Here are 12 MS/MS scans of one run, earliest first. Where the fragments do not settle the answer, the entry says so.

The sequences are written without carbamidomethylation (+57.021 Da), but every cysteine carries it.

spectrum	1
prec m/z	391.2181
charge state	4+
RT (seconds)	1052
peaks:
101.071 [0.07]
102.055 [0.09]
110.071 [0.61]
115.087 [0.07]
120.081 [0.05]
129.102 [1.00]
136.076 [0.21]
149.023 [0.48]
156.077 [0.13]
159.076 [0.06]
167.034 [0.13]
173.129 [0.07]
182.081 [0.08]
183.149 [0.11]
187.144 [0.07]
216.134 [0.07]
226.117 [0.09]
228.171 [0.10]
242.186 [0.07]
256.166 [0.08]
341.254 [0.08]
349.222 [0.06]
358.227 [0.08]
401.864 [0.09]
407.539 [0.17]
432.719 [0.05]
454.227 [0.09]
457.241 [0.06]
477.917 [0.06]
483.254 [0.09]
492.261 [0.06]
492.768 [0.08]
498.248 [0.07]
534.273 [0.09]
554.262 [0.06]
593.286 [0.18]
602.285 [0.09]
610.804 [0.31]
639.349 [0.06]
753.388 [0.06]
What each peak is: 101.071 is imm(Q), 136.076 is imm(Y), 182.081 is y1+, 242.186 is b2+, 341.254 is b3+, 407.539 is y11+++, 454.227 is y4+, 483.254 is y13+++, 498.248 is y9++, 602.285 is y11-NH3++, 610.804 is y11++, 639.349 is y6+, 753.388 is y7+
Candidate: IKVPQNQNGKSKGY isolated at M+1 (0.99)
Theoretical neutral mass: 1559.8420 Da
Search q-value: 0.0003
Protein match: Nucleolin (NCL, P19338)
Location: 512-525
Species: Homo sapiens

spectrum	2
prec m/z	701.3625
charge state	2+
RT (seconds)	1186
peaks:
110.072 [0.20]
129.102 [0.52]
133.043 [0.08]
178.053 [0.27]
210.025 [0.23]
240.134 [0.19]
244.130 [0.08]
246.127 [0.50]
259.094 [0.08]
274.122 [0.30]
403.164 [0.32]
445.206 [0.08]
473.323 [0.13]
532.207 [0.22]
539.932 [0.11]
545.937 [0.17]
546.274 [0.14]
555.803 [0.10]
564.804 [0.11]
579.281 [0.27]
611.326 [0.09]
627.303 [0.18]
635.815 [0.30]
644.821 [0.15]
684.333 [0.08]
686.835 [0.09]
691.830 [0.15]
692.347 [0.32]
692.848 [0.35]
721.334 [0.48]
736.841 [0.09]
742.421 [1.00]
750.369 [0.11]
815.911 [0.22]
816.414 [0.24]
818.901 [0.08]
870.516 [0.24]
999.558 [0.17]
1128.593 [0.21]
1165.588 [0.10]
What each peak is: 133.043 is a1+, 246.127 is a2+, 259.094 is EE internal, 274.122 is b2+, 403.164 is b3+, 473.323 is y4+, 532.207 is b4+, 555.803 is y10-H2O++, 564.804 is y10++, 611.326 is PGDRGK internal, 627.303 is b11-NH3++, 635.815 is b11++, 692.848 is p-NH3++, 742.421 is y7+, 870.516 is y8+, 999.558 is y9+, 1128.593 is y10+
Candidate: CLEEKPGDRGKL (0.99)
Theoretical neutral mass: 1400.7082 Da
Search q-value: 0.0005
Protein match: Large ribosomal subunit protein uL2 (RPL8, P62917)
Location: 115-126
Species: Homo sapiens
Specificity: one end was not made by the enzyme

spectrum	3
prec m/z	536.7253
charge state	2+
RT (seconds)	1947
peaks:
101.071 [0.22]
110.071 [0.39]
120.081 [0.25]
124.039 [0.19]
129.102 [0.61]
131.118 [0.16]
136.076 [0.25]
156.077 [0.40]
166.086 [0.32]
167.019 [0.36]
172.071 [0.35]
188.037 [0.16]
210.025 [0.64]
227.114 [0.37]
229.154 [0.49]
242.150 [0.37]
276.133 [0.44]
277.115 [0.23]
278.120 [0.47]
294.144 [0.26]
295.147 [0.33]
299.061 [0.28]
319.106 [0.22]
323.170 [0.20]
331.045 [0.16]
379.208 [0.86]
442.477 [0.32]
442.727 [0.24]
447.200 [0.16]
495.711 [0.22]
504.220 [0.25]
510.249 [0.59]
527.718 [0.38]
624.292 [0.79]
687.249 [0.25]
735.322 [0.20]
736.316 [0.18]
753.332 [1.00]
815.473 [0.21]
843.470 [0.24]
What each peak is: 120.081 is imm(F), 166.086 is y1+, 172.071 is b3+, 319.106 is b4+, 379.208 is y3+, 504.220 is p-CH4SO++, 510.249 is y4+, 624.292 is y5+, 735.322 is y6-H2O+, 753.332 is y6+
Candidate: GGGM[Oxidation]ENMGRF isolated at M+1 (0.90)
Theoretical neutral mass: 1070.4273 Da
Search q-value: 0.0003
Protein match: Heterogeneous nuclear ribonucleoprotein M (HNRNPM, P52272)
Location: 354-363
Species: Homo sapiens

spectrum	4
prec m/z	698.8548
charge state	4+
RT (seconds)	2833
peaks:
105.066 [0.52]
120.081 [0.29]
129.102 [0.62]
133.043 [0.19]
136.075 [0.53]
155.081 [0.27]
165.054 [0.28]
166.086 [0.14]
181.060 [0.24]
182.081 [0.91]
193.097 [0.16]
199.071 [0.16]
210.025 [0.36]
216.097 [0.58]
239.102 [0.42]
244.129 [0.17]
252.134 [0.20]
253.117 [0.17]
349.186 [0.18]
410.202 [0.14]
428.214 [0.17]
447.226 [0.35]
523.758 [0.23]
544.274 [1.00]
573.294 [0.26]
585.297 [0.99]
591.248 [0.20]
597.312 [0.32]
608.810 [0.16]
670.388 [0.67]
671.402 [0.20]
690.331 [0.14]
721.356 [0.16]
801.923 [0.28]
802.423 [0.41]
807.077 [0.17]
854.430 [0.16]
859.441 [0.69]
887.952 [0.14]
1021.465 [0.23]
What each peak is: 133.043 is imm(C(cam)), 136.075 is imm(Y), 182.081 is y1+, 199.071 is b2-NH3+, 216.097 is b2+, 239.102 is y2+, 410.202 is b12+++, 721.356 is y7+, 859.441 is y24+++, 887.952 is y16++
Candidate: SQGTGTDKNKPNIKICTQVKGPEAGY isolated at M+1 (0.50) / SQGTGTDKN[Deamidated]KPNIKICTQVKGPEAGY (0.05) / other (0.45)

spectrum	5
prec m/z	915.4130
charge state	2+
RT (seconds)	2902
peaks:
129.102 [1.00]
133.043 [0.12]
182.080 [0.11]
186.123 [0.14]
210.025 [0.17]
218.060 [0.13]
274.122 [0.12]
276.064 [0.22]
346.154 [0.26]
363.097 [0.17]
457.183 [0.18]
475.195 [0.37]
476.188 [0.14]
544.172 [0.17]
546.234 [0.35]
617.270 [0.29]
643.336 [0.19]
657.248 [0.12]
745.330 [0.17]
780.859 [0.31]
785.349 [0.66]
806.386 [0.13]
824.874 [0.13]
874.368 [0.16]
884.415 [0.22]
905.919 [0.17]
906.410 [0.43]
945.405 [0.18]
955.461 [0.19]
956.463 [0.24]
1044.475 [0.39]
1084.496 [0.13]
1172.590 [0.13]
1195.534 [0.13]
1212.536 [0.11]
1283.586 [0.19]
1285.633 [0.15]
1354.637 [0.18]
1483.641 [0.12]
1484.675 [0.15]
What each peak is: 133.043 is a1+, 182.080 is y1+, 186.123 is GK internal, 218.060 is b2+, 274.122 is LC internal, 276.064 is CD internal, 346.154 is b3+, 363.097 is CDS internal, 457.183 is b4-H2O+, 475.195 is b4+, 544.172 is y4+, 546.234 is b5+, 617.270 is b6+, 643.336 is b12++, 657.248 is y5+, 745.330 is b7+, 780.859 is b14++, 785.349 is y6+, 806.386 is y14++, 874.368 is b8+, 884.415 is y7+, 905.919 is p-H2O++, 906.410 is p-NH3++, 945.405 is b9+, 955.461 is y8+, 956.463 is y8+ isotope, 1044.475 is b10+, 1084.496 is y9+, 1172.590 is b11+, 1195.534 is y10-NH3+, 1212.536 is y10+, 1283.586 is y11+, 1285.633 is b12+, 1354.637 is y12+
Candidate: CGKEAAQEAVKLCDSY isolated at M+1 (0.99)
Theoretical neutral mass: 1827.8131 Da
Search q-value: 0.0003
Protein match: Heterogeneous nuclear ribonucleoprotein R (HNRNPR, O43390)
Location: 214-229
Species: Homo sapiens

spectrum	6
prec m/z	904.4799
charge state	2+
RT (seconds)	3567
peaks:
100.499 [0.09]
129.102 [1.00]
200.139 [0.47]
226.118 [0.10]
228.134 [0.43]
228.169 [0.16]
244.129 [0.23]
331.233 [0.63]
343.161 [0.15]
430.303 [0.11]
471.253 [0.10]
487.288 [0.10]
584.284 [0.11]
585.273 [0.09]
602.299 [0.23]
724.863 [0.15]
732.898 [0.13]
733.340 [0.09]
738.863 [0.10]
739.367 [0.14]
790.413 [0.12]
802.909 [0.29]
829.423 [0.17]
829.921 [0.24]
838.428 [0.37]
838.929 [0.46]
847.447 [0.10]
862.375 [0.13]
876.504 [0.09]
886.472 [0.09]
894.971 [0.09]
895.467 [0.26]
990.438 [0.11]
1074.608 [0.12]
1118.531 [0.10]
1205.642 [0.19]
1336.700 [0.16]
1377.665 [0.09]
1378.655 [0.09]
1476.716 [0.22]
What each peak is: 200.139 is a2+, 228.134 is b2+, 228.169 is VK internal, 244.129 is DK internal, 331.233 is y3+, 343.161 is b3+, 430.303 is y4+, 471.253 is b4+, 584.284 is b5-H2O+, 585.273 is b5-NH3+, 602.299 is b5+, 732.898 is y13++, 733.340 is b6+, 738.863 is b13++, 739.367 is b13++ isotope, 790.413 is y14++, 802.909 is b14++, 829.423 is b15-H2O++, 829.921 is b15-NH3++, 838.428 is b15++, 838.929 is b15++ isotope, 862.375 is b7+, 894.971 is p-H2O++, 895.467 is p-NH3++, 990.438 is b8+, 1074.608 is y10+, 1118.531 is b9+, 1205.642 is y11+, 1336.700 is y12+, 1476.716 is b13+
Candidate: NLDKMMEQKSTAVKAL isolated at M+1 (0.99)
Theoretical neutral mass: 1805.9379 Da
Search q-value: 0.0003
Protein match: Dihydrolipoyl dehydrogenase, mitochondrial (DLD, P09622)
Location: 119-134
Species: Homo sapiens

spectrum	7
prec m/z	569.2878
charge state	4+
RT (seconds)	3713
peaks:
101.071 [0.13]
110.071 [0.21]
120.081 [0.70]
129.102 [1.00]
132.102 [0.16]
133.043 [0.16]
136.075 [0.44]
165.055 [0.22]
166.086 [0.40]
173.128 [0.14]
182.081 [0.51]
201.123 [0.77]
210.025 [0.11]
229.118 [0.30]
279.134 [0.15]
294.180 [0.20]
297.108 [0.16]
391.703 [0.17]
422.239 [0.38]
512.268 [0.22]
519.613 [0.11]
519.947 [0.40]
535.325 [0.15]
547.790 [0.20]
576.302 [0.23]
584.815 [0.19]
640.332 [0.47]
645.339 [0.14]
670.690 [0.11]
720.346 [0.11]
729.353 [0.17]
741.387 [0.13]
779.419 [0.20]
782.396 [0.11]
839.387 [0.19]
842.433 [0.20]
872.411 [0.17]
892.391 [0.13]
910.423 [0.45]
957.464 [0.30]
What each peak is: 101.071 is imm(Q), 110.071 is imm(H), 120.081 is imm(F), 133.043 is imm(C(cam)), 166.086 is y1+, 294.180 is y2+, 391.703 is b6++, 422.239 is y4+, 512.268 is b8++, 535.325 is y5+, 547.790 is b9++, 576.302 is b10++, 640.332 is b11++, 645.339 is b5+, 720.346 is b12++, 782.396 is b6+
Candidate: M[Oxidation]REIVHIQAGQCGNQIGAKF isolated at M+1 (0.50) / M[Oxidation]REIVHLQAGQCGNQIGAKF isolated at M+1 (0.50)

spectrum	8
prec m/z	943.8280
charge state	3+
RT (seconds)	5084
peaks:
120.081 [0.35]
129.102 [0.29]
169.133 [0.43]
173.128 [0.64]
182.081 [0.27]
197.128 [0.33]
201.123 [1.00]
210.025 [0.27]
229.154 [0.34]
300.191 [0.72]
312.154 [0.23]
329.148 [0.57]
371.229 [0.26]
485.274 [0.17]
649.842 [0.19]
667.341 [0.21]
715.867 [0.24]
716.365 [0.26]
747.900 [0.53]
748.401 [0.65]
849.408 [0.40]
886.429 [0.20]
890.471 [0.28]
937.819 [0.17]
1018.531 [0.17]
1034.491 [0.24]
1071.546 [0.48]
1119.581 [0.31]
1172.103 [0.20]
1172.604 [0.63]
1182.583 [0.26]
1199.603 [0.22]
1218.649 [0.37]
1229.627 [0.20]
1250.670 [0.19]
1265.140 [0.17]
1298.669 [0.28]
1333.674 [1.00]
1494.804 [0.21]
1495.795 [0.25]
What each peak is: 120.081 is imm(F), 169.133 is PV-CO internal, 173.128 is a2+, 182.081 is y1+, 197.128 is PV internal, 201.123 is b2+, 300.191 is b3+, 312.154 is VDP internal, 329.148 is y2+, 371.229 is b4+, 485.274 is b5+, 649.842 is y11++, 667.341 is b13++, 715.867 is b14++, 716.365 is b14++ isotope, 747.900 is y13++, 748.401 is y13++ isotope, 886.429 is y7+, 890.471 is y16++, 1071.546 is y9+, 1119.581 is b11+, 1172.103 is y21++, 1172.604 is y21++ isotope, 1182.583 is y10-NH3+, 1199.603 is y10+, 1218.649 is b12+, 1298.669 is y11+, 1333.674 is b13+, 1494.804 is y13+, 1495.795 is y13+ isotope
Candidate: SLVANPSHLEAVDPVVQGKTKAEQFY isolated at M+2 (0.99)
Theoretical neutral mass: 2826.4552 Da
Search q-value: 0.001
Protein match: 2-oxoglutarate dehydrogenase-like, mitochondrial (OGDHL, Q9ULD0)
Location: 356-381
Species: Homo sapiens

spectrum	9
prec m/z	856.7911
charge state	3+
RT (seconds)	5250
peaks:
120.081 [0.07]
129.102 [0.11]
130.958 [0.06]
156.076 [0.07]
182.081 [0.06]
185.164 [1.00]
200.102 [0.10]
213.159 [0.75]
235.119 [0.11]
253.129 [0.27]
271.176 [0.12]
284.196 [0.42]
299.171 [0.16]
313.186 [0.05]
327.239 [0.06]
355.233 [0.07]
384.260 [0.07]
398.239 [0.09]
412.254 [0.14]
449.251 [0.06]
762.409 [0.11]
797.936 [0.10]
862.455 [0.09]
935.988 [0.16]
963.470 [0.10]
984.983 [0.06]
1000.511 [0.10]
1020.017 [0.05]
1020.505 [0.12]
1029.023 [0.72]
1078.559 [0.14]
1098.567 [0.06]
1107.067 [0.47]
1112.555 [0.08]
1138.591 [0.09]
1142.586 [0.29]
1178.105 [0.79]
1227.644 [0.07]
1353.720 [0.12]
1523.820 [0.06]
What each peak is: 120.081 is imm(F), 185.164 is a2+, 200.102 is AAG internal, 213.159 is b2+, 284.196 is b3+, 299.171 is VAAG internal, 327.239 is a4+, 355.233 is b4+, 384.260 is a5+, 412.254 is b5+, 762.409 is y14++, 797.936 is y15++, 862.455 is y16++, 935.988 is y17++, 1000.511 is y18++, 1020.017 is y19-H2O++, 1020.505 is y19-NH3++, 1029.023 is y19++, 1078.559 is y20++, 1107.067 is y21++, 1138.591 is y10+, 1142.586 is y22++, 1178.105 is y23++, 1227.644 is y24++, 1353.720 is y12+, 1523.820 is y14+
Candidate: IVAAGVGEFEAGISKNGQTREHALL isolated at M+1 (0.99)
Theoretical neutral mass: 2566.3503 Da
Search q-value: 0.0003

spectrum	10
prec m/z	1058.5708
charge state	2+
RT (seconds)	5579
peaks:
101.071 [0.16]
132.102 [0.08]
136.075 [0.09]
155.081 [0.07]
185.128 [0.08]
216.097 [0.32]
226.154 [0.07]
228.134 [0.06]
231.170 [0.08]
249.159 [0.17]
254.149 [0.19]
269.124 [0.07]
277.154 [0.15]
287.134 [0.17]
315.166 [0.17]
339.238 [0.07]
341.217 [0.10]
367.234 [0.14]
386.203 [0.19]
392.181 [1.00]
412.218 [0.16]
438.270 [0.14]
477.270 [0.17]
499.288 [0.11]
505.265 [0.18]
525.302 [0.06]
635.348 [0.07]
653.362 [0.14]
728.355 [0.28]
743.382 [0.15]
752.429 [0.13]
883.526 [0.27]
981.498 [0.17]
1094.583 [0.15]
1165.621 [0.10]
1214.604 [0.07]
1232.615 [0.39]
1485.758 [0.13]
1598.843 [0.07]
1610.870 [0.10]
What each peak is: 101.071 is imm(Q), 132.102 is y1+, 136.075 is imm(Y), 155.081 is PG internal, 185.128 is IA internal, 216.097 is SQ internal, 228.134 is QV internal, 231.170 is y2+, 249.159 is a2+, 254.149 is PGV internal, 269.124 is ASQ-H2O internal, 277.154 is b2+, 287.134 is ASQ internal, 315.166 is EGK internal, 341.217 is y3-H2O+, 367.234 is PGVI internal, 386.203 is ASQV internal, 392.181 is b3+, 412.218 is PEGK internal, 438.270 is PGVIA internal, 477.270 is a4+, 499.288 is y5-H2O+, 505.265 is b4+, 525.302 is PGVIAS internal, 743.382 is b14++, 883.526 is y9+, 1214.604 is b11-H2O+, 1232.615 is b11+, 1485.758 is b14+, 1598.843 is b15+, 1610.870 is y16+
Candidate: LYDLPEGKSTQPGVIASQVL isolated at M+1 (0.90)
Theoretical neutral mass: 2114.1259 Da
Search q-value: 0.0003
Protein match: Serine/threonine-protein kinase MRCK beta (CDC42BPB, Q9Y5S2)
Location: 1128-1147
Species: Homo sapiens

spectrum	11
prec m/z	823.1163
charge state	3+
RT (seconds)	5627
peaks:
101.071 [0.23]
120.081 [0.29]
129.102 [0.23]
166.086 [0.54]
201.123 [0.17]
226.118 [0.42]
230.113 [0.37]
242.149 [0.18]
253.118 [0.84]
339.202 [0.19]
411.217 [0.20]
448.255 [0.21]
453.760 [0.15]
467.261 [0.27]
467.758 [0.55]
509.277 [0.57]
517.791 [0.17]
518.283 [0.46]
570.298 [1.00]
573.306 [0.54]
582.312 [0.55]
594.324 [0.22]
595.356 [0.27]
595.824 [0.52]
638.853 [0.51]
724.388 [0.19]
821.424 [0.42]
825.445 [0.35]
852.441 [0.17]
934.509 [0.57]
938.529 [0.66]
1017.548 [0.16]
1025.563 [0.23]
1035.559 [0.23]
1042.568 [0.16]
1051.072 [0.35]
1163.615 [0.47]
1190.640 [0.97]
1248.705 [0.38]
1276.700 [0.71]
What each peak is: 101.071 is a1+, 120.081 is imm(F), 166.086 is y1+, 201.123 is IS internal, 226.118 is PQ internal, 230.113 is TQ internal, 242.149 is QI internal, 253.118 is y2+, 339.202 is QIP internal, 411.217 is b8++, 467.261 is QIPQ internal, 467.758 is b9++, 509.277 is b10-H2O++, 518.283 is b10++, 570.298 is b5+, 573.306 is b11-H2O++, 582.312 is b11++, 594.324 is PPGLTQ internal, 595.356 is PQIQK internal, 595.824 is y10++, 638.853 is b12++, 724.388 is y6+, 821.424 is b8+, 852.441 is y7+, 934.509 is b9+, 1017.548 is b10-H2O+, 1025.563 is y19-NH3++, 1035.559 is b10+, 1042.568 is b19-NH3++, 1051.072 is b19++, 1163.615 is b11+, 1190.640 is y10+, 1248.705 is a12+, 1276.700 is b12+
Candidate: QDRVAPPGLTQIPQIQKTEISF isolated at M+1 (0.95)
Theoretical neutral mass: 2465.3278 Da
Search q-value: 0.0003
Protein match: Sodium/potassium-transporting ATPase subunit beta-1 (ATP1B1, P05026)
Location: 69-90
Species: Homo sapiens

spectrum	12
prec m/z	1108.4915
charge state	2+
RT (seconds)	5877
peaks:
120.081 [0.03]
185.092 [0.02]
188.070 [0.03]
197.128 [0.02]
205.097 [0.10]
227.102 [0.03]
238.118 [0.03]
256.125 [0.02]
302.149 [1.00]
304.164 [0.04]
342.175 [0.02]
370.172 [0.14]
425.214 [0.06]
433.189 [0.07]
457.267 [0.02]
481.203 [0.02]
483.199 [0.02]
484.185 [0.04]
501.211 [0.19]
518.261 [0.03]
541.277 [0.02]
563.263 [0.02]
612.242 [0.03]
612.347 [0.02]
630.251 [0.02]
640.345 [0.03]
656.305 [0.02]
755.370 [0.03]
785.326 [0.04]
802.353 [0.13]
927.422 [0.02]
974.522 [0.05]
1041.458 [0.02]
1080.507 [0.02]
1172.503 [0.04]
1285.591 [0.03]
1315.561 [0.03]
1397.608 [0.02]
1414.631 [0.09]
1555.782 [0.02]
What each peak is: 185.092 is PS internal, 197.128 is b2+, 205.097 is y1+, 227.102 is EP internal, 302.149 is y2+, 370.172 is PSAN internal, 433.189 is y3+, 501.211 is PSANM internal, 541.277 is PISGW internal, 612.347 is a6+, 640.345 is b6+, 656.305 is PISGWN[Deamidated] internal, 755.370 is b7+, 785.326 is y7-NH3+, 802.353 is y7+, 927.422 is b9+, 1041.458 is b10+, 1172.503 is b11+, 1285.591 is b12+, 1397.608 is b13-NH3+, 1414.631 is b13+
Candidate: VPISGWN[Deamidated]GDNMLEPSANMPW (0.98)
Theoretical neutral mass: 2214.9714 Da
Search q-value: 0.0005

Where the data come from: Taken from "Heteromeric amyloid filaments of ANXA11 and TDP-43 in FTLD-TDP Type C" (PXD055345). The sample is from Homo sapiens. Digested with chymotrypsin. Peptides were fragmented with HCD and the spectra were recorded on Q Exactive Plus.